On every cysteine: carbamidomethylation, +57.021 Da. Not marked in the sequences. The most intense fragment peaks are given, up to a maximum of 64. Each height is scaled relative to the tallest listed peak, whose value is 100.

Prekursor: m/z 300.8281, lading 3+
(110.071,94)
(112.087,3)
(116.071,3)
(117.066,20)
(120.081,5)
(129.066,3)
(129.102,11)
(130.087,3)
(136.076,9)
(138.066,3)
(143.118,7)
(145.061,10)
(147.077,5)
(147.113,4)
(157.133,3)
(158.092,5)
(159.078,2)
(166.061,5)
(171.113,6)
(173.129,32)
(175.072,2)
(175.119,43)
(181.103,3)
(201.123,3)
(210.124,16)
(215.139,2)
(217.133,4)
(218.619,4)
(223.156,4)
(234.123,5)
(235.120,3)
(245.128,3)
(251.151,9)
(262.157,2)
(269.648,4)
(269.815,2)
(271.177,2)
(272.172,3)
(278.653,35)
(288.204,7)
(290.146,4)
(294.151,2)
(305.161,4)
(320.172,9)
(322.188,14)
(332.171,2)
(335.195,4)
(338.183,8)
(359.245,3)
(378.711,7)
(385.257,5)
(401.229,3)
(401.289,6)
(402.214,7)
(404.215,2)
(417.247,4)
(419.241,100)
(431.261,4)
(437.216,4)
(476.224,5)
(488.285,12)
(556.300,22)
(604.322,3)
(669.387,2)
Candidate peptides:
#1 GSSLHPFR (99%)
Theoretical neutral mass: 899.4613 Da | Error: +1.2 ppm | Cleavages seen: 6 of 7 | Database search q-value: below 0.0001 | Protein: Extracellular sulfatase Sulf-2 (SULF2, Q8IWU5) | Position in protein: 679-686 | Taxon: Homo sapiens | Precursor neutral mass: 899.462 Da | Residues the ladder does not order: G1-S2
Matched peaks:
(110.071,94) "imm H"
(112.087,3) "imm R-NH3"
(116.071,3) "?"
(117.066,20) "a2"
(120.081,5) "imm F"
(129.066,3) "?"
(129.102,11) "?"
(130.087,3) "?"
(136.076,9) "?"
(138.066,3) "?"
(143.118,7) "?"
(145.061,10) "b2"
(147.077,5) "int(SS-CO)"
(147.113,4) "?"
(157.133,3) "?"
(158.092,5) "y1-NH3"
(159.078,2) "?"
(166.061,5) "?"
(171.113,6) "?"
(173.129,32) "int(SL-CO)"
(175.072,2) "int(SS)"
(175.119,43) "y1"
(181.103,3) "?"
(201.123,3) "int(SL)"
(210.124,16) "y3++"
(215.139,2) "?"
(217.133,4) "int(PF-CO)"
(218.619,4) "?"
(223.156,4) "int(LH-CO)"
(234.123,5) "?"
(235.120,3) "int(HP)"
(245.128,3) "int(PF)"
(251.151,9) "int(LH)"
(262.157,2) "?"
(269.648,4) "?"
(269.815,2) "?"
(271.177,2) "?"
(272.172,3) "?"
(278.653,35) "y4++"
(288.204,7) "?"
(290.146,4) "b6++"
(294.151,2) "?"
(305.161,4) "y2-NH3"
(320.172,9) "int(SLH-H2O)"
(322.188,14) "y2"
(332.171,2) "?"
(335.195,4) "y5++"
(338.183,8) "int(SLH)"
(359.245,3) "?"
(378.711,7) "y6++"
(385.257,5) "?"
(401.229,3) "y3-H2O"
(401.289,6) "?"
(402.214,7) "y3-NH3"
(404.215,2) "?"
(417.247,4) "?"
(419.241,100) "y3"
(431.261,4) "?"
(437.216,4) "?"
(476.224,5) "?"
(488.285,12) "?"
(556.300,22) "y4"
(604.322,3) "?"
(669.387,2) "y5"

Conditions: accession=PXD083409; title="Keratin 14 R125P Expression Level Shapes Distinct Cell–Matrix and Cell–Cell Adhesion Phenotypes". Species: Homo sapiens. Sample conditions: material: integrin adhesion complexes from keratinocytes; time: 72 h culture; extract: DTBP-crosslinked integrin adhesion complex isolation, in-gel trypsin digestion. Cleaved with trypsin. The instrument was Q Exactive HF.